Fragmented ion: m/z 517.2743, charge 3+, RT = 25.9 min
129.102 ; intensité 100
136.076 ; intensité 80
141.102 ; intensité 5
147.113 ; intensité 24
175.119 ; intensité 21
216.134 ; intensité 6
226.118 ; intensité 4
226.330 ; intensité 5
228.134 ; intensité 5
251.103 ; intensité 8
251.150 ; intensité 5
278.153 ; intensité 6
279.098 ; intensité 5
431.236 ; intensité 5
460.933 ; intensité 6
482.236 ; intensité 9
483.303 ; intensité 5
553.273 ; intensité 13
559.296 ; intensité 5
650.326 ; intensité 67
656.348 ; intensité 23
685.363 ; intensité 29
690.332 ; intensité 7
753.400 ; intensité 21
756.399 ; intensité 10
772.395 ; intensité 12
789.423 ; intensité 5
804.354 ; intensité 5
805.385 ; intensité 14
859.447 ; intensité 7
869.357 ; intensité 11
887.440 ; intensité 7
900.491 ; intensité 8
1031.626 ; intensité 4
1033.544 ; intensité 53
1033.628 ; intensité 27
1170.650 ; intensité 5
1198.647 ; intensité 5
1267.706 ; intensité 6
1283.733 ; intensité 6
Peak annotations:
* 175.119 = y1 +R
* 482.236 = y4 +GYS
* 553.273 = y5 +A
* 650.326 = y6 +P
* 483.303 = b4
* 685.363 = b6 +SD
* 772.395 = b7 +S
* 900.491 = b8 +K
* 226.118 = PAG internal
* 136.076 = imm(Y)
Top candidate: RNVLSDSKPAGYSR
Posterior probability: 99%
Modified residues: none
Molecular formula: C65H108N22O22
Calculated monoisotopic mass: 1548.8009 Da
Bonds covered: 7 of 13
Protein's organism: Rattus norvegicus
Observed mass: 1548.801 Da
Residues the ladder does not order: R1-L4, S5-D6, G11-S13

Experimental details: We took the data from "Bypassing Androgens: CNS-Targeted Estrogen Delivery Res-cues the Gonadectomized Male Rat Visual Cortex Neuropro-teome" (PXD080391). The sample derives from Rattus norvegicus. Protein cleavage by trypsin. The data come from Orbitrap Exploris 480.